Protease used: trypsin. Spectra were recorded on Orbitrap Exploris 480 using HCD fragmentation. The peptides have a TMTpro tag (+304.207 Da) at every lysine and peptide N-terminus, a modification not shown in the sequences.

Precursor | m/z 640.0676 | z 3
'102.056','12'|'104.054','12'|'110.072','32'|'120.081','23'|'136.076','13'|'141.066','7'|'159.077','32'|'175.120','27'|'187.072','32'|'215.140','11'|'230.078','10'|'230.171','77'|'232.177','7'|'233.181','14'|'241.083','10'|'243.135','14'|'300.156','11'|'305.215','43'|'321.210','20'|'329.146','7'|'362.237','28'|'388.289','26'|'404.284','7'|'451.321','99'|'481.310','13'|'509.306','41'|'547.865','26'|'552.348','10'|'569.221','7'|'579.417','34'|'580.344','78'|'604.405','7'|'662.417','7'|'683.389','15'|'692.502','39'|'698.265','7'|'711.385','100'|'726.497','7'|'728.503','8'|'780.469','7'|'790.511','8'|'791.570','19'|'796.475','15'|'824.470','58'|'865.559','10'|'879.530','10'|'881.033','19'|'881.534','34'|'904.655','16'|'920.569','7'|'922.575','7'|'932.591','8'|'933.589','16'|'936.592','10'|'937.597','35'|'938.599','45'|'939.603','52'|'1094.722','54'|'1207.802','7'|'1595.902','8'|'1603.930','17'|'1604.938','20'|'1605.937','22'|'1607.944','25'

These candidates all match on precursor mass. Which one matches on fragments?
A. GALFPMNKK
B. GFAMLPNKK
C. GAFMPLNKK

B, namely GFAMLPNKK.

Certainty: 0.99
Annotated peaks:
y1 +K	451.321
y4 +PNK	1094.722
y4^2	547.865
y5 +L	1207.802
y5^2	604.405
b1 +G	362.237
b2 +F	509.306
b3 +A	580.344
b4 +M	711.385
b5 +L	824.470
a2	481.310
a3	552.348
a4	683.389
a5	796.475
immonium M	104.054
immonium F	120.081
cleaved tag	305.215